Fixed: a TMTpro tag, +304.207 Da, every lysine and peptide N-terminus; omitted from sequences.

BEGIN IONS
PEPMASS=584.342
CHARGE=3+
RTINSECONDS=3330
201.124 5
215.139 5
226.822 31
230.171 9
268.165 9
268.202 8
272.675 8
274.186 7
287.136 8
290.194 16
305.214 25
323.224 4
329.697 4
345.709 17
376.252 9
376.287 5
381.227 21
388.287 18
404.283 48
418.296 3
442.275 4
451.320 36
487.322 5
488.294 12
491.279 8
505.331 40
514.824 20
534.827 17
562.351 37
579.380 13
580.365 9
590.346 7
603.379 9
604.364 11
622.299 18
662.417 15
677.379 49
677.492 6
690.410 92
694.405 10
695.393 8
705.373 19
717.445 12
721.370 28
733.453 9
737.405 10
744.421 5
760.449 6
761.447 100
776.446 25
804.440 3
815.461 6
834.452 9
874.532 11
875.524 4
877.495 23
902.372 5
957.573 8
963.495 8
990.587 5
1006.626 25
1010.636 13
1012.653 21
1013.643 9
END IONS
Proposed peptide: VTGQALTVN(-17.03)EK
Estimated confidence: leaning
Alternative assignments: none found
Observed mass: 1750.004 Da
Fragment assignments:
int. TV	201.124
int. LT	215.139
int. TGQ	287.136
tag ion	305.214
a1	376.287
b1	404.283
y1	451.320
b2-H2O	487.322
b2	505.331
b3	562.351
y2	580.365
a4	662.417
y3	677.379
b4	690.410
a5	733.453
b5-NH3	744.421
b5	761.447
y4	776.446
b6	874.532
y5	877.495
b7-H2O	957.573
y6	990.587

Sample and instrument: The digesting enzyme was trypsin. What were the spectra measured on? Orbitrap Fusion Lumos.